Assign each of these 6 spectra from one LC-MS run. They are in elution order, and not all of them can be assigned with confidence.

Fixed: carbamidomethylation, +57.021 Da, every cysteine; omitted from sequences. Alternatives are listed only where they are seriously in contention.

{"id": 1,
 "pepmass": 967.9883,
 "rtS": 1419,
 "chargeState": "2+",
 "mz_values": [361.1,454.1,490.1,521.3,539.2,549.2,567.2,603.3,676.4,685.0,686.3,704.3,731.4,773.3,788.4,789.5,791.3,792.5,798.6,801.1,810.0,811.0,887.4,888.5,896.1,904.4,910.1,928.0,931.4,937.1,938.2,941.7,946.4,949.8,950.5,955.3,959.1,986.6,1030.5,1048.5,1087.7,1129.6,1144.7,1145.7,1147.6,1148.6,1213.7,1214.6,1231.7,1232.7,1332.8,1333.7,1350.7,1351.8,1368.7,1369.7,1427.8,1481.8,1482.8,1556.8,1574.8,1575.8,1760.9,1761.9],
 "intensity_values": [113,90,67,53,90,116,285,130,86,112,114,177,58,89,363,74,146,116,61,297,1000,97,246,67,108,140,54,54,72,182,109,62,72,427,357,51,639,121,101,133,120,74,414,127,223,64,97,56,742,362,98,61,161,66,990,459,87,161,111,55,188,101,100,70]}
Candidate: SGGDHLHSGTVVGKLEGER - 0.99
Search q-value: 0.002 | From protein: Ribulose bisphosphate carboxylase large chain (rbcL, P00877) | Position in protein: 321-339 | Stretches of unproven order: S1-G2, G3-D4, G17-E18
Annotation:
y3: 361.1
b5: 454.1
y4: 490.1
a6: 539.2
b6-H2O: 549.2
b6: 567.2
y5: 603.3
y13^2: 685.0
b7-H2O: 686.3
b7: 704.3
y6: 731.4
b8-H2O: 773.3
y7: 788.4
y7+i: 789.5
b8: 791.3
y15-H2O^2: 801.1
y15^2: 810.0
y8: 887.4
y8+i: 888.5
y17^2: 896.1
b10-H2O: 931.4
precursor-H2O^2: 959.1
y9: 986.6
b11-H2O: 1030.5
b11: 1048.5
y10: 1087.7
b12-H2O: 1129.6
y11: 1144.7
y11+i: 1145.7
b12: 1147.6
b12+i: 1148.6
y12-H2O: 1213.7
y12: 1231.7
y12+i: 1232.7
b14: 1332.8
b14+i: 1333.7
y13-H2O: 1350.7
y13-H2O+i: 1351.8
y13: 1368.7
y13+i: 1369.7
b15-H2O: 1427.8
y14: 1481.8
y14+i: 1482.8
b16-H2O: 1556.8
b16: 1574.8
b16+i: 1575.8
b18: 1760.9
b18+i: 1761.9

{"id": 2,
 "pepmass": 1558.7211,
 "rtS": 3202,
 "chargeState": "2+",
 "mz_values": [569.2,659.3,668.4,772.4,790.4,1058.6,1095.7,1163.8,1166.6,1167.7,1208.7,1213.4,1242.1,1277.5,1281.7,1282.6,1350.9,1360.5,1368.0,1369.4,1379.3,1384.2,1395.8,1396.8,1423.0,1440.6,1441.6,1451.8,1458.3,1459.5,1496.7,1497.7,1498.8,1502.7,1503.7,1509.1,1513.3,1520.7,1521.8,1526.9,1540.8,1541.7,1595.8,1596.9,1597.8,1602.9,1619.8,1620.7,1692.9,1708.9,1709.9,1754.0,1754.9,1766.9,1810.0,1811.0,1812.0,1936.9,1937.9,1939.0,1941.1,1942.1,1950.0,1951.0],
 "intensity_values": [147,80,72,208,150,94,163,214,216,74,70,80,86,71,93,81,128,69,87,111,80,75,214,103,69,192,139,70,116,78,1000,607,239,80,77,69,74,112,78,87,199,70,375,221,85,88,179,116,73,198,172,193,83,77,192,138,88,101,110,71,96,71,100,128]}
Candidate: ISASGSMGVPQCMTLVTNDAGEQLVYGDSK isolated at M+1 - 0.95
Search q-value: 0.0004 | From protein: EF-hand domain-containing protein (CHLRE_13g562800v5, A0A2K3CZ36) | Position in protein: 195-224 | Stretches of unproven order: I1-S2, S6-G8, P10-C12, G21-L24, Y26-K30
Annotation:
y5: 569.2
y6: 668.4
b9-H2O: 772.4
b9: 790.4
y10: 1095.7
y21^2: 1163.8
y11: 1166.6
y11+i: 1167.7
y22^2: 1213.4
y12: 1281.7
y12+i: 1282.6
y25^2: 1350.9
y26^2: 1379.3
y13: 1395.8
y13+i: 1396.8
y27^2: 1423.0
y28^2: 1458.3
y14: 1496.7
y14+i: 1497.7
b15-H2O: 1502.7
b15: 1520.7
b15+i: 1521.8
y15: 1595.8
y15+i: 1596.9
b16-NH3: 1602.9
b16: 1619.8
b16+i: 1620.7
a17: 1692.9
y16: 1708.9
y16+i: 1709.9
y17: 1810.0
y17+i: 1811.0
y18: 1941.1
y18+i: 1942.1
b19: 1950.0
b19+i: 1951.0

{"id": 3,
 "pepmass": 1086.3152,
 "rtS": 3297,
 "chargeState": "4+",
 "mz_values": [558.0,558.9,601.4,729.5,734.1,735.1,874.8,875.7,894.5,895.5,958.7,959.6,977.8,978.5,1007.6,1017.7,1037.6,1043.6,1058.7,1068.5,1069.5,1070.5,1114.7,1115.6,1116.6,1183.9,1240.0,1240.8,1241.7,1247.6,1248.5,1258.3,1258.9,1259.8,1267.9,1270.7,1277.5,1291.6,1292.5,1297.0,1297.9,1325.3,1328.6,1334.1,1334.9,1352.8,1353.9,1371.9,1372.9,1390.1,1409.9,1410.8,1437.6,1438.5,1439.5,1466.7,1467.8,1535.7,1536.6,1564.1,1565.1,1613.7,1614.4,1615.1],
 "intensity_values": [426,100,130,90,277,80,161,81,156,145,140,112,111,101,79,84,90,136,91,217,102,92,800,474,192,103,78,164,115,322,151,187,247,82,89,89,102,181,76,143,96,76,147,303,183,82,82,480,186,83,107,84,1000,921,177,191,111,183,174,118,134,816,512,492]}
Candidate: NIIQVYNIEGHAGPQLLNDVYTVHLAPVGVPCQGAPTDLR isolated at M+3 - 0.45; else NIIQVYNIEGHAGPQLLN[Deamidated]DVYTVHLAPVGVPCQGAPTDLR isolated at M+2 - 0.25; else NIIQVYN[Deamidated]IEGHAGPQLLNDVYTVHLAPVGVPCQGAPTDLR isolated at M+2 - 0.05; else N[Deamidated]IIQVYNIEGHAGPQLLNDVYTVHLAPVGVPCQGAPTDLR isolated at M+2 - 0.05
A deamidated peptide is hard to tell from a heavier isotope of the unmodified one.
From protein: Protein kinase domain-containing protein (CHLRE_10g455000v5, A0A2K3DBF5) | Position in protein: 397-436
Annotation (top candidate):
y10^2: 558.0
y5: 601.4
y7: 729.5
y14^2: 734.1
b16^2: 874.8
y17^2: 894.5
b8 or b26^3: 958.7
y27^3: 977.8
y9: 1017.7
y10: 1114.7
y10+i: 1115.6
y23^2: 1240.0
y35^3: 1258.3
y12: 1270.7
y24^2: 1297.0
y37^3: 1334.1
b12: 1352.8
b13: 1409.9
b13+i: 1410.8
b26^2: 1437.6
y14: 1466.7
y14+i: 1467.8
b28^2: 1535.7
b29^2: 1564.1
b30^2: 1613.7

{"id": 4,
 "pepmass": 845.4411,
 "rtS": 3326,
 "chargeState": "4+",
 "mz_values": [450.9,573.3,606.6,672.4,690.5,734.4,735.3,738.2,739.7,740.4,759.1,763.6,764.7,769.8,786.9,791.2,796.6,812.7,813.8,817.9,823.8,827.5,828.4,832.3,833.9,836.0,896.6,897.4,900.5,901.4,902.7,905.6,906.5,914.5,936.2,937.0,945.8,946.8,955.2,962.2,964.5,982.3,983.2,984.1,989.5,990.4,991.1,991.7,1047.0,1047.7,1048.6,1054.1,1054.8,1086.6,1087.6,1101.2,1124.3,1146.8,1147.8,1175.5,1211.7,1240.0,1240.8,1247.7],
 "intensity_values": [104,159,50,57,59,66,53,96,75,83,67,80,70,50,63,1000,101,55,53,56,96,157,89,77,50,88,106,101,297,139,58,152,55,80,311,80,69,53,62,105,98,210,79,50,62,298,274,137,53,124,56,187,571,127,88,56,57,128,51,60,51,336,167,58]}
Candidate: AIVQAVTHYNNPAVLAEVSSN[Deamidated]LGEPMVGIDIR - 0.50; else AIVQAVTHYNNPAVLAEVSSNLGEPMVGIDIR isolated at M+1 - 0.15; else AIVQAVTHYNN[Deamidated]PAVLAEVSSNLGEPMVGIDIR - 0.05; else AIVQAVTHYN[Deamidated]NPAVLAEVSSNLGEPMVGIDIR - 0.05
Annotation (top candidate):
y8^2: 450.9
y5: 573.3
y6: 672.4
b13^2: 690.5
b15^2: 796.6
b17^2: 896.6
y8: 900.5
y8+i: 901.4
b19^2: 989.5
y19-H2O^2: 991.7
y10: 1086.6
y10+i: 1087.6
b11: 1211.7
b24^2: 1240.0

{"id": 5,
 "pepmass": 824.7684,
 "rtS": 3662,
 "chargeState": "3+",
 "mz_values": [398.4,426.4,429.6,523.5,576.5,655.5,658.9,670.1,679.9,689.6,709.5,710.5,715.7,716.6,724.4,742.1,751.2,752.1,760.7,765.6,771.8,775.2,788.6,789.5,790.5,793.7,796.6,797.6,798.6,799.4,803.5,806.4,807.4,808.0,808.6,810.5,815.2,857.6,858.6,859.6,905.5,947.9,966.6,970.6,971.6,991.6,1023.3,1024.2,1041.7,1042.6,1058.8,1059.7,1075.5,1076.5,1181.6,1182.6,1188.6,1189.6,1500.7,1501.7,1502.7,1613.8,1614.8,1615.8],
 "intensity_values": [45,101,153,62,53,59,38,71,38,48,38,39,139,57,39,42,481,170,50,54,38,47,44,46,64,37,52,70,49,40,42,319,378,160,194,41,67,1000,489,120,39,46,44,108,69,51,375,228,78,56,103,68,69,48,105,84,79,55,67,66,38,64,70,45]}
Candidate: GIALAPADWATMCAALPAISSALAK isolated at M+2 - 0.99
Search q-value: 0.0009 | From protein: DEK-C domain-containing protein (CHLRE_07g325722v5, A0A2K3DJD3) | Position in protein: 362-386 | Stretches of unproven order: G1-L4, A7-D8, T11-C13, I19-S20, S21-K25
Annotation:
b5: 426.4
y9^2: 429.6
b6: 523.5
b13^2: 679.9
y7: 689.6
b8: 709.5
b14^2: 715.7
b15^2: 751.2
y8: 760.7
y16^2: 788.6
b16^2: 807.4
y9: 857.6
y9+i: 858.6
b10: 966.6
y10: 970.6
y10+i: 971.6
b20^2: 991.6
y20^2: 1023.3
y11: 1041.7
y11+i: 1042.6
y21^2: 1058.8
b15: 1500.7
b15+i: 1501.7
b16: 1613.8
b16+i: 1614.8

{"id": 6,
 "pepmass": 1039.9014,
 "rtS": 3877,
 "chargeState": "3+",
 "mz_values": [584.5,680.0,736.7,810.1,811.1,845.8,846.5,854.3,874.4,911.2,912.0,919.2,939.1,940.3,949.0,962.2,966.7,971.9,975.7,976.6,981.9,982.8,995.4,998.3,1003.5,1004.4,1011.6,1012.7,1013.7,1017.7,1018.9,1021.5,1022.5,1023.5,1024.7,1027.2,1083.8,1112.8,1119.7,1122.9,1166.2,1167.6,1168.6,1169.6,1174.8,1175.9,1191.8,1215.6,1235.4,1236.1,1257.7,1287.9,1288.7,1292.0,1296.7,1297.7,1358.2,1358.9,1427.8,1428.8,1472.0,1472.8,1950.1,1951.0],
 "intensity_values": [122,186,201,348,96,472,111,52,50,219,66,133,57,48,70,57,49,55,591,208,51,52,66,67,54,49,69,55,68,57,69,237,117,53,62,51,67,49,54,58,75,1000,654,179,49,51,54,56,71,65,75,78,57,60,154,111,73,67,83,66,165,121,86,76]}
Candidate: DVIQNHLLQILALFAMEPPVSLAAEDIR isolated at M+1 - 0.90
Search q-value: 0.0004 | From protein: Glucose-6-phosphate 1-dehydrogenase (CHLRE_08g378150v5, A0A2K3DHV5) | Position in protein: 337-364 | Stretches of unproven order: D1-I10, P18-V20, S21-A23, A24-R28
Annotation:
y11^2: 584.5
b12^2: 680.0
b13^2: 736.7
b14^2: 810.1
b15^2: 845.8
y8: 874.4
b16^2: 911.2
b17-H2O^2: 966.7
b17^2: 975.7
y20-H2O^2: 1083.8
y11: 1167.6
y11+i: 1168.6
b10: 1174.8
b23^2: 1257.7
b11: 1287.9
b11+i: 1288.7
y12: 1296.7
y12+i: 1297.7
b12: 1358.9
y13: 1427.8
y13+i: 1428.8
b13 or b27^2: 1472.0
b17: 1950.1
b17+i: 1951.0

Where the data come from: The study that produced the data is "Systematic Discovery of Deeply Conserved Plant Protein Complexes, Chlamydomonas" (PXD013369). This one is from Chlamydomonas reinhardtii. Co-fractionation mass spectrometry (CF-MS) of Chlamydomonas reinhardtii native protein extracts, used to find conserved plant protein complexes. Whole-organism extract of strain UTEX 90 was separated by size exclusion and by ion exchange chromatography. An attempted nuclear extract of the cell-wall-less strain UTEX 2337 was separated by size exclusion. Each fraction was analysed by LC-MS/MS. Sample conditions: run type: fraction series; material: whole cells; fraction: 50. Peptides were generated by digestion with trypsin. Precursors were fragmented using CID. Fragment tolerance: 0.5 m/z.